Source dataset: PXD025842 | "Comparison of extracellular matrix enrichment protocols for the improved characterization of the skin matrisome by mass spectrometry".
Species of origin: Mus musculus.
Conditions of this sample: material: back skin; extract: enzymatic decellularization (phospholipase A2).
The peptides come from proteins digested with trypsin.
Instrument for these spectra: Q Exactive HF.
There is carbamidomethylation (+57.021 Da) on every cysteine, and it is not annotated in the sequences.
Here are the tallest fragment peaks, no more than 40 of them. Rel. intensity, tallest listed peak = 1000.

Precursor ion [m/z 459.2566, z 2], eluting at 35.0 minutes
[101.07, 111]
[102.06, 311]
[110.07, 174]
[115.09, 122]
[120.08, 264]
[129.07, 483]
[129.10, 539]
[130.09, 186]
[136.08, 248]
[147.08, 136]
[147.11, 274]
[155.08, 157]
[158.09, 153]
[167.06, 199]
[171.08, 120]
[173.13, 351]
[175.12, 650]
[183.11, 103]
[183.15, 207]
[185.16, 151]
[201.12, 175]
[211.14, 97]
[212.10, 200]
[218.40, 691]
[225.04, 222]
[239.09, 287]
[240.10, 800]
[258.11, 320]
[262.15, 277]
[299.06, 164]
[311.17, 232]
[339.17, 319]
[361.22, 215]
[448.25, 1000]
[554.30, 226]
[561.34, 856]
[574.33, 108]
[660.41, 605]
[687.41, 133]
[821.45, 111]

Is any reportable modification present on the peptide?
The answer is no.

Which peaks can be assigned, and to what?
175.12 → y_1
262.15 → y_2
361.22 → y_3
448.25 → y_4
561.34 → y_5
660.41 → y_6
258.11 → b_2
158.09 → y_1-NH3
240.10 → b_2-H2O
339.17 → b_3-H2O
102.06 → a_1
173.13 → int(LS-CO)
183.11 → int(LS-H2O)
201.12 → int(LS)
101.07 → Imm-Q

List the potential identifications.
EQVLSVSR
Reliability: firm, 99%
Could also be: n/a